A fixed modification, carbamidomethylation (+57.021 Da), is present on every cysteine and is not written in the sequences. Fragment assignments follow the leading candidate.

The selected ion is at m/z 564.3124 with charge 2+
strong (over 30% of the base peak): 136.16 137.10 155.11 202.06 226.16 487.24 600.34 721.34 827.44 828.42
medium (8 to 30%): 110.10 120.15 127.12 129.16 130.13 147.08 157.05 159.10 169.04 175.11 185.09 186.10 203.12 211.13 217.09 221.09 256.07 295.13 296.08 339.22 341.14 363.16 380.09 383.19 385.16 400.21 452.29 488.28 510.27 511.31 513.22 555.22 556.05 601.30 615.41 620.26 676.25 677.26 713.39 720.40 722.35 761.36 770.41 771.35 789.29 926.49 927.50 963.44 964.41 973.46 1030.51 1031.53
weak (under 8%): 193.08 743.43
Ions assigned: 226.16 [y2 +AK[Label:13C(6)15N(2)]]; 339.22 [y3 +L]; 452.29 [y4 +L]; 615.41 [y5 +Y]; 743.43 [y6 +Q]; 487.24 [y8(2+) +TE]; 1030.51 [y9 +G]; 256.07 [b3 +PGT]; 385.16 [b4 +E]; 513.22 [b5 +Q]; 676.25 [b6 +Y]; 789.29 [b7 +L]; 127.12 [a2]; 761.36 [a7]; 155.11 [y1 or b2]; 973.46 [b9 or y8]; 555.22 [p-H2O(2+)]; 136.16 [Y immonium]; 1031.53 [y9 13C]
Candidate: PGTEQYLLAK[Label:13C(6)15N(2)] (very likely, 95%)
Monoisotopic mass: 1126.6114 Da | Mass error: -1.0 ppm

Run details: The sample analysed here came from Homo sapiens. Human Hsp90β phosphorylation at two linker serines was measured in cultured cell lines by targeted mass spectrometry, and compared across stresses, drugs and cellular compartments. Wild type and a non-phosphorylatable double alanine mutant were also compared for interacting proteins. MS instrument: Orbitrap Fusion. Low-resolution MS/MS; allow 0.5 m/z on fragment masses.